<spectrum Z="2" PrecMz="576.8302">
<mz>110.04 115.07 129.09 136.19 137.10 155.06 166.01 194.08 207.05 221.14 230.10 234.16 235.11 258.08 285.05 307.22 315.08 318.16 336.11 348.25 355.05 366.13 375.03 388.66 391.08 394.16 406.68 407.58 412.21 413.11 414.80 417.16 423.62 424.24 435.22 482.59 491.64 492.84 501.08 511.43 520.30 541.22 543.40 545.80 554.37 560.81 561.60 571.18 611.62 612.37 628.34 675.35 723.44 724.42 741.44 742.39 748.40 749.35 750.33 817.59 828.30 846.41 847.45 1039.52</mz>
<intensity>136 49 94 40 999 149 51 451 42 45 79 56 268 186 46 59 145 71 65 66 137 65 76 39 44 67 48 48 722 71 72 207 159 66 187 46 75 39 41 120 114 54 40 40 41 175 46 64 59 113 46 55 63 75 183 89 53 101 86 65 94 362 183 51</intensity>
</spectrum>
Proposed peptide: IGK(+8.01)PHTVPC(+57.02)K(+8.01) [0.99]
PTMs: a heavy SILAC label on K3, carbamidomethylation on C9 and a heavy SILAC label on K10
Mass error: +0.2 ppm
Explained intensity: 52%
Species: Homo sapiens
Measured neutral mass: 1151.646 Da
Order not fixed by the main ion series: G2-K3, T6-V7
What each peak is:
155.06,y1
315.08,y2
412.21,y3
612.37,y5
749.35,y6
846.41,y7
423.62,y7++
1039.52,y9
520.30,y9++
307.22,b3
541.22,b5
741.44,b7
137.10,y1-H2O
394.16,y3-H2O
723.44,b7-H2O
724.42,b7-NH3
511.43,y9-H2O++ or y4
110.04,immonium H
413.11,y3 isotope
742.39,b7 isotope
847.45,y7 isotope

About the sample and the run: In terms of species, the sample is from Homo sapiens. Note that the instrument was Orbitrap Fusion. Expect fragment mass errors of up to 0.5 m/z.